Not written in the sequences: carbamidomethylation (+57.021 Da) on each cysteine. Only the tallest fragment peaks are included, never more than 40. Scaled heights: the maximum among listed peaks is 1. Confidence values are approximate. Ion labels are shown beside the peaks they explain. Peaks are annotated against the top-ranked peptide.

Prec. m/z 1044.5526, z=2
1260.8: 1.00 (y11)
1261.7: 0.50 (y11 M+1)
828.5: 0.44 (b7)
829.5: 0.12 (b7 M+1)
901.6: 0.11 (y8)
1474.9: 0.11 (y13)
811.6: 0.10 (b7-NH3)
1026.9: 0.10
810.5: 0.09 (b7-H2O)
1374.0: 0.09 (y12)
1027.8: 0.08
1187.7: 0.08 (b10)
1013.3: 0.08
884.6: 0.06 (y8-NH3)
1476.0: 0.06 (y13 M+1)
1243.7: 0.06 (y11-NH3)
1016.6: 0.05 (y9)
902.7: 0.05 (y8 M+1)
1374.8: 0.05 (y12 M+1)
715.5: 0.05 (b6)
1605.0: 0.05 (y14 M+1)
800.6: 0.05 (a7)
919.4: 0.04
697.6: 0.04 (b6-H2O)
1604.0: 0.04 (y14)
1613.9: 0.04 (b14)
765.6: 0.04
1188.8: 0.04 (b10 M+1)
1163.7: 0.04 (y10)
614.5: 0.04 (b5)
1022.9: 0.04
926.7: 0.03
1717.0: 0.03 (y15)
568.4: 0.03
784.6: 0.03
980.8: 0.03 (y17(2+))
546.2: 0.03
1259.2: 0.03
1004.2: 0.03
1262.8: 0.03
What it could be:
1) KNEIETLPFDQNLAQLSK (firm, 99%)
Calculated monoisotopic mass: 2087.0899 Da; Error: +0.4 ppm; Backbone bonds with an ion: 10 of 17; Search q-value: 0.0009; Source protein: Septation ring formation regulator EzrA (ezrA, A6QHQ1); Location: 38-55; Order not fixed by the main ion series: N2-E3, Q11-A14, Q15-K18

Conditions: Sampled organism(s): Staphylococcus aureus subsp. aureus str. Newman. The sample: strain: Newman; material: cells; medium: chemically defined medium without methionine; treatment: methionine addition after methionine deprivation; dose: 10 mM methionine. The proteins had been digested by trypsin. Expect fragment mass errors of up to 0.5 m/z.